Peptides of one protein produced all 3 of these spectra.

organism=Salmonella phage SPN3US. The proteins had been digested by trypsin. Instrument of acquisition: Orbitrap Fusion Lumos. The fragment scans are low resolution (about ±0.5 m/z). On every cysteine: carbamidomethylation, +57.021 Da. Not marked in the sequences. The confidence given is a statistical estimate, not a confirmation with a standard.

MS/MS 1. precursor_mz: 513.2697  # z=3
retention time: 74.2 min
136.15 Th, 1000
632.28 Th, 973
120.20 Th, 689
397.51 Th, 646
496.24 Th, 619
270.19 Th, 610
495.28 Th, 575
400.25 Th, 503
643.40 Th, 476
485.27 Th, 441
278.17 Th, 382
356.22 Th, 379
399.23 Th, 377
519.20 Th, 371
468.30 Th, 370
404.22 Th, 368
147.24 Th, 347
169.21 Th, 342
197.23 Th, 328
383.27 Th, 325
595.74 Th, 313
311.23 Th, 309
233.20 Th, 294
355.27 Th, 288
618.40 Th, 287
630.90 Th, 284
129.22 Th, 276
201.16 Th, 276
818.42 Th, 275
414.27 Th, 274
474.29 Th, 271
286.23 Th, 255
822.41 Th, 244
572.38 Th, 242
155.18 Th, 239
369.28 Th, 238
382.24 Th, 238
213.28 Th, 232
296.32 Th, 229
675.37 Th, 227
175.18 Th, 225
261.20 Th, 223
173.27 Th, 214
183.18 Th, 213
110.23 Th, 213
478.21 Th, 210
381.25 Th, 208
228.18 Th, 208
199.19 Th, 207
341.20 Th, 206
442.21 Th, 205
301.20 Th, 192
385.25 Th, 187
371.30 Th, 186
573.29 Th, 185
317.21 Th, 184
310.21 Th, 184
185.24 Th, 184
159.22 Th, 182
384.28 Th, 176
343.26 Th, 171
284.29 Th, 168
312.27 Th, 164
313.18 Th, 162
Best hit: YNPVVM(ox)SVLDGTVK
Estimated confidence: 0.99
Alternative assignments: none in contention
Matched peaks:
136.15 Th, 1000 [Imm-Y]
632.28 Th, 973 [y6]
120.20 Th, 689 [none]
397.51 Th, 646 [none]
496.24 Th, 619 [none]
270.19 Th, 610 [none]
495.28 Th, 575 [none]
400.25 Th, 503 [none]
643.40 Th, 476 [none]
485.27 Th, 441 [none]
278.17 Th, 382 [b2]
356.22 Th, 379 [none]
399.23 Th, 377 [none]
519.20 Th, 371 [y5]
468.30 Th, 370 [none]
404.22 Th, 368 [y4]
147.24 Th, 347 [y1]
169.21 Th, 342 [none]
197.23 Th, 328 [none]
383.27 Th, 325 [none]
595.74 Th, 313 [none]
311.23 Th, 309 [none]
233.20 Th, 294 [none]
355.27 Th, 288 [none]
618.40 Th, 287 [none]
630.90 Th, 284 [y12^2]
129.22 Th, 276 [none]
201.16 Th, 276 [none]
818.42 Th, 275 [y8]
414.27 Th, 274 [none]
474.29 Th, 271 [b4]
286.23 Th, 255 [none]
822.41 Th, 244 [none]
572.38 Th, 242 [none]
155.18 Th, 239 [none]
369.28 Th, 238 [none]
382.24 Th, 238 [none]
213.28 Th, 232 [none]
296.32 Th, 229 [none]
675.37 Th, 227 [none]
175.18 Th, 225 [none]
261.20 Th, 223 [none]
173.27 Th, 214 [none]
183.18 Th, 213 [none]
110.23 Th, 213 [none]
478.21 Th, 210 [none]
381.25 Th, 208 [none]
228.18 Th, 208 [y2-H2O]
199.19 Th, 207 [none]
341.20 Th, 206 [none]
442.21 Th, 205 [none]
301.20 Th, 192 [none]
385.25 Th, 187 [none]
371.30 Th, 186 [none]
573.29 Th, 185 [none]
317.21 Th, 184 [none]
310.21 Th, 184 [none]
185.24 Th, 184 [none]
159.22 Th, 182 [none]
384.28 Th, 176 [none]
343.26 Th, 171 [none]
284.29 Th, 168 [none]
312.27 Th, 164 [none]
313.18 Th, 162 [none]

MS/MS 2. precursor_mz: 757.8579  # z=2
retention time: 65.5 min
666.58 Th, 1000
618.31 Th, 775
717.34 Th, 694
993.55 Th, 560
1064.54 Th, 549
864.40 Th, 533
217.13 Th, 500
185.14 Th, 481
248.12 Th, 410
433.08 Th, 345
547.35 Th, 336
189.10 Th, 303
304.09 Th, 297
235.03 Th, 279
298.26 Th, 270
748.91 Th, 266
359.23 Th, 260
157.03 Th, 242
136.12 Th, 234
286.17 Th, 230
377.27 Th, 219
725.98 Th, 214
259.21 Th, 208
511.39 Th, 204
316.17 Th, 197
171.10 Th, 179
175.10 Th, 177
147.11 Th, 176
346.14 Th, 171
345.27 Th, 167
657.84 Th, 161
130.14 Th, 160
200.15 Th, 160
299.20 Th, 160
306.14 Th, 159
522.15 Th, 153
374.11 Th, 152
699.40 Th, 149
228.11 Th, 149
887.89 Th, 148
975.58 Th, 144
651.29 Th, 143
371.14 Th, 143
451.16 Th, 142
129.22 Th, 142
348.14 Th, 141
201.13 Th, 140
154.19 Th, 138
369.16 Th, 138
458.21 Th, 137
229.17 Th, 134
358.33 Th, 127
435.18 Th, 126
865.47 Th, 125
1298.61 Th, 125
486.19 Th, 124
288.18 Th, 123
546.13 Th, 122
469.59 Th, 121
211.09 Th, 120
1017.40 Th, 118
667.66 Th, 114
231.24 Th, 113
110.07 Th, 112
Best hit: SESM(ox)AEFVAGLETK
Estimated confidence: 0.99
Alternative assignments: none in contention
Matched peaks:
666.58 Th, 1000 [none]
618.31 Th, 775 [y6]
717.34 Th, 694 [y7]
993.55 Th, 560 [y9]
1064.54 Th, 549 [y10]
864.40 Th, 533 [y8]
217.13 Th, 500 [b2]
185.14 Th, 481 [none]
248.12 Th, 410 [y2]
433.08 Th, 345 [b4-H2O]
547.35 Th, 336 [y5]
189.10 Th, 303 [a2]
304.09 Th, 297 [b3]
235.03 Th, 279 [none]
298.26 Th, 270 [none]
748.91 Th, 266 [precursor-H2O^2]
359.23 Th, 260 [y7^2 or y3-H2O]
157.03 Th, 242 [none]
136.12 Th, 234 [none]
286.17 Th, 230 [b3-H2O]
377.27 Th, 219 [y3]
725.98 Th, 214 [none]
259.21 Th, 208 [none]
511.39 Th, 204 [none]
316.17 Th, 197 [none]
171.10 Th, 179 [none]
175.10 Th, 177 [none]
147.11 Th, 176 [y1]
346.14 Th, 171 [none]
345.27 Th, 167 [none]
657.84 Th, 161 [none]
130.14 Th, 160 [none]
200.15 Th, 160 [none]
299.20 Th, 160 [none]
306.14 Th, 159 [none]
522.15 Th, 153 [b5]
374.11 Th, 152 [none]
699.40 Th, 149 [y7-H2O]
228.11 Th, 149 [none]
887.89 Th, 148 [none]
975.58 Th, 144 [none]
651.29 Th, 143 [b6]
371.14 Th, 143 [none]
451.16 Th, 142 [b4]
129.22 Th, 142 [none]
348.14 Th, 141 [none]
201.13 Th, 140 [none]
154.19 Th, 138 [none]
369.16 Th, 138 [none]
458.21 Th, 137 [none]
229.17 Th, 134 [none]
358.33 Th, 127 [none]
435.18 Th, 126 [none]
865.47 Th, 125 [y8 M+1]
1298.61 Th, 125 [y12]
486.19 Th, 124 [none]
288.18 Th, 123 [none]
546.13 Th, 122 [none]
469.59 Th, 121 [none]
211.09 Th, 120 [none]
1017.40 Th, 118 [none]
667.66 Th, 114 [none]
231.24 Th, 113 [none]
110.07 Th, 112 [none]

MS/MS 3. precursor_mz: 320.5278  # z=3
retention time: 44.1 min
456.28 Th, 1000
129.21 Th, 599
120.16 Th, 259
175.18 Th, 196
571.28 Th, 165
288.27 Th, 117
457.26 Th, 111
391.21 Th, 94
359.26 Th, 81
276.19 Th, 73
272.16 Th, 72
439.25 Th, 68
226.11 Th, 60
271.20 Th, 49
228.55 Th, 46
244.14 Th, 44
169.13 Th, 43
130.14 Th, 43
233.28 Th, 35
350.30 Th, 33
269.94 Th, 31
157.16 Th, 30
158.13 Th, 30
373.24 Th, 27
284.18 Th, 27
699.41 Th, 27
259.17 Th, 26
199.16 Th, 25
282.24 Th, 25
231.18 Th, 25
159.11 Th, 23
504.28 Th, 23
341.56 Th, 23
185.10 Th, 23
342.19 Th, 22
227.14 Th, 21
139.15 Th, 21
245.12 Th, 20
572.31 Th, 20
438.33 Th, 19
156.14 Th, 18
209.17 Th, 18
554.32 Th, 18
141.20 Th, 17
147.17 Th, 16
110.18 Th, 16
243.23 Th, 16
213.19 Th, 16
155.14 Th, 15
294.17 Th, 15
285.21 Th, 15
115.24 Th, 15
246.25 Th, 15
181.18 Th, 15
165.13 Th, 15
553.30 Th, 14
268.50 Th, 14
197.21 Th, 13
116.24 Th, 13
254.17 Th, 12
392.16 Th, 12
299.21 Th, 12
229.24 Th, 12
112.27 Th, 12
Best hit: IFKDPALR
Estimated confidence: 0.99
Alternative assignments: none in contention
Matched peaks:
456.28 Th, 1000 [y4]
129.21 Th, 599 [none]
120.16 Th, 259 [Imm-F]
175.18 Th, 196 [y1]
571.28 Th, 165 [y5]
288.27 Th, 117 [y2]
457.26 Th, 111 [y4 M+1]
391.21 Th, 94 [none]
359.26 Th, 81 [y3]
276.19 Th, 73 [none]
272.16 Th, 72 [none]
439.25 Th, 68 [y4-NH3]
226.11 Th, 60 [none]
271.20 Th, 49 [y2-NH3]
228.55 Th, 46 [none]
244.14 Th, 44 [none]
169.13 Th, 43 [none]
130.14 Th, 43 [none]
233.28 Th, 35 [a2]
350.30 Th, 33 [y6^2]
269.94 Th, 31 [none]
157.16 Th, 30 [y1-H2O]
158.13 Th, 30 [none]
373.24 Th, 27 [none]
284.18 Th, 27 [none]
699.41 Th, 27 [y6]
259.17 Th, 26 [none]
199.16 Th, 25 [none]
282.24 Th, 25 [none]
231.18 Th, 25 [none]
159.11 Th, 23 [none]
504.28 Th, 23 [b4]
341.56 Th, 23 [none]
185.10 Th, 23 [none]
342.19 Th, 22 [none]
227.14 Th, 21 [none]
139.15 Th, 21 [none]
245.12 Th, 20 [none]
572.31 Th, 20 [y5 M+1]
438.33 Th, 19 [none]
156.14 Th, 18 [none]
209.17 Th, 18 [none]
554.32 Th, 18 [none]
141.20 Th, 17 [none]
147.17 Th, 16 [none]
110.18 Th, 16 [none]
243.23 Th, 16 [none]
213.19 Th, 16 [none]
155.14 Th, 15 [none]
294.17 Th, 15 [none]
285.21 Th, 15 [none]
115.24 Th, 15 [none]
246.25 Th, 15 [none]
181.18 Th, 15 [none]
165.13 Th, 15 [none]
553.30 Th, 14 [none]
268.50 Th, 14 [none]
197.21 Th, 13 [none]
116.24 Th, 13 [none]
254.17 Th, 12 [none]
392.16 Th, 12 [none]
299.21 Th, 12 [none]
229.24 Th, 12 [none]
112.27 Th, 12 [none]

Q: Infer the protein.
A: Putative DNA-directed RNA polymerase beta' subunit (SPN3US_0035, G5DEC8).

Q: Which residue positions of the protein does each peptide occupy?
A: IFKDPALR (172-179), YNPVVMSVLDGTVK (180-193), SESMAEFVAGLETK (532-545).

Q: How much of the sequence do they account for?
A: The covered part amounts to 36 of 701 residues (5%).